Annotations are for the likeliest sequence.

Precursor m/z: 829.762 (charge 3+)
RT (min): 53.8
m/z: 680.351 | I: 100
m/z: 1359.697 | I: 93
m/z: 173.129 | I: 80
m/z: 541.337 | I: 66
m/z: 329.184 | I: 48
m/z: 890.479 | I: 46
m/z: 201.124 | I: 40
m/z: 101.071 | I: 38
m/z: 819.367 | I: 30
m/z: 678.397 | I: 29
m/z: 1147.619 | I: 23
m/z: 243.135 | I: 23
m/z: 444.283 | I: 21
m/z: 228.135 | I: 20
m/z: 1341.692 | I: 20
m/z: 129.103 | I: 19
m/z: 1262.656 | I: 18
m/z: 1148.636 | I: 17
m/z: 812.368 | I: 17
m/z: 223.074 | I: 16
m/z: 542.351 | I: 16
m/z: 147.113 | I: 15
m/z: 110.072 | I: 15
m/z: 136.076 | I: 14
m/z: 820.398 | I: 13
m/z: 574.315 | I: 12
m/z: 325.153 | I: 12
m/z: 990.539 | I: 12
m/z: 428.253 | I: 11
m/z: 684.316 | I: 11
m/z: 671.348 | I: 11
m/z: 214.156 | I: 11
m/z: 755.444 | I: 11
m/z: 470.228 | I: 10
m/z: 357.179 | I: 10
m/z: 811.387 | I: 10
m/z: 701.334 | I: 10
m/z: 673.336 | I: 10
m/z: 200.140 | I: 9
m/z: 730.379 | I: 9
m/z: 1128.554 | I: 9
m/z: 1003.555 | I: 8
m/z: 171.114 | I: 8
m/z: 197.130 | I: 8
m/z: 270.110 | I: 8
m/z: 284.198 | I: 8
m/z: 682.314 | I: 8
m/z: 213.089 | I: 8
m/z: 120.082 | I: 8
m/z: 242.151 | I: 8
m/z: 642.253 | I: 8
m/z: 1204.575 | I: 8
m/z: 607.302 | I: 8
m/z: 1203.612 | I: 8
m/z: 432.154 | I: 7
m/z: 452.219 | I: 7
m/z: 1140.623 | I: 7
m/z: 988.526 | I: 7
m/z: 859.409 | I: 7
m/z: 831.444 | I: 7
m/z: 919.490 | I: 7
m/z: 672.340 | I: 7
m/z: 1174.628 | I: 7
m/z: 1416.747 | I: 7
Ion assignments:
| m/z | ion |
|---|---|
| 147.11 | y1 +K |
| 444.28 | y4 +PTV |
| 541.34 | y5 +P |
| 678.40 | y6 +H |
| 890.48 | y8 +PD |
| 1003.56 | y9 +L |
| 1147.62 | y11 +GS |
| 574.32 | y11(2+) |
| 1262.66 | y12 +N[+0.9840] |
| 1359.70 | y13 +P |
| 680.35 | y13(2+) |
| 201.12 | b2 +TV |
| 329.18 | b3 +Q |
| 428.25 | b4 +V |
| 673.34 | b6 +NM |
| 859.41 | b8 +GE |
| 129.10 | y1-H2O |
| 1341.69 | y13-H2O |
| 671.35 | y13-H2O(2+) |
| 173.13 | a2 |
| 171.11 | int LG |
| 197.13 | int VP |
| 200.14 | int VQ-CO |
| 213.09 | int PN[+0.9840] |
| 228.14 | int VQ |
| 243.14 | int EL |
| 270.11 | int PN[+0.9840]G |
| 357.18 | int GELG |
| 432.15 | int NMGE |
| 470.23 | int PN[+0.9840]GSL |
| 101.07 | imm Q |
| 110.07 | imm H |
Likeliest peptide: TVQVNMGELGVPN[+0.9840]GSLPDHPPTVK
Est. probability: 99%
PTMs: deamidation on N13; Formula: C108H175N29O36S; Monoisotopic mass: 2486.2475 Da; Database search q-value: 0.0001; Protein match: Medium-chain fatty acid ethyl ester synthase/esterase 2 (EHT1, P38295); Taxon: Saccharomyces cerevisiae; Observed mass: 2486.264 Da

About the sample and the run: This sample is of Saccharomyces cerevisiae origin. Percoll-gradient purified mitochondria from YPGlyA-grown cells, guanidine lysis, acetone precipitation, tryptic digestion; Evosep One with Orbitrap Exploris 480, DDA positive mode; searches include phosphoadenosine (HKSTY) and phosphorylation variable modifications. Digestion enzyme: trypsin. Fragmentation method: HCD.